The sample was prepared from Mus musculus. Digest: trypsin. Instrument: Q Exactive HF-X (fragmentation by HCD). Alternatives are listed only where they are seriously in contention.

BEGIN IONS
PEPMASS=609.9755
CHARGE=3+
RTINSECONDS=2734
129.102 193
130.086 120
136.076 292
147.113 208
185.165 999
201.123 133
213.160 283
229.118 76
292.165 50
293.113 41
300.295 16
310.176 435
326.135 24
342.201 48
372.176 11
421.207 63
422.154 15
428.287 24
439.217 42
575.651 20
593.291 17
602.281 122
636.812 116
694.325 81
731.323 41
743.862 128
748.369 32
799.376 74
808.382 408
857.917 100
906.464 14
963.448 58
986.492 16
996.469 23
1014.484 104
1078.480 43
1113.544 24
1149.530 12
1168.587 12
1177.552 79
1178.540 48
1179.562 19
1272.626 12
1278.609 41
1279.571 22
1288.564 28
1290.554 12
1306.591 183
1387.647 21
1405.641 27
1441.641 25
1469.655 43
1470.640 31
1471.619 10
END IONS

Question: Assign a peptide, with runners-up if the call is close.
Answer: LVEVDSGRQIEYEYK 0.99

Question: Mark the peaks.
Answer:
129.102: y1-H2O
130.086: y1-NH3
136.076: immonium Y
147.113: y1
185.165: a2
201.123: int. VE-CO
213.160: b2
229.118: int. VE
292.165: y2-H2O
293.113: int. EY
310.176: y2
342.201: b3
421.207: y3-H2O
422.154: int. EYE
439.217: y3
602.281: y4
636.812: y10²⁺
694.325: y11²⁺
731.323: y5
743.862: y12²⁺
799.376: y13-H2O²⁺
808.382: y13²⁺
857.917: y14²⁺
1272.626: y10
1387.647: y11

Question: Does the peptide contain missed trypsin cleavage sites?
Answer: Missed cleavage count: 1; located after R8.

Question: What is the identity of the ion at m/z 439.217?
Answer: The identity of the m/z 439.217 peak is y3: the last 3 residues (EYK), charge 1+.

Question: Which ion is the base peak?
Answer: m/z 185.165 is labelled a2, which refers to the first 2 residues (LV), charge 1+, minus CO.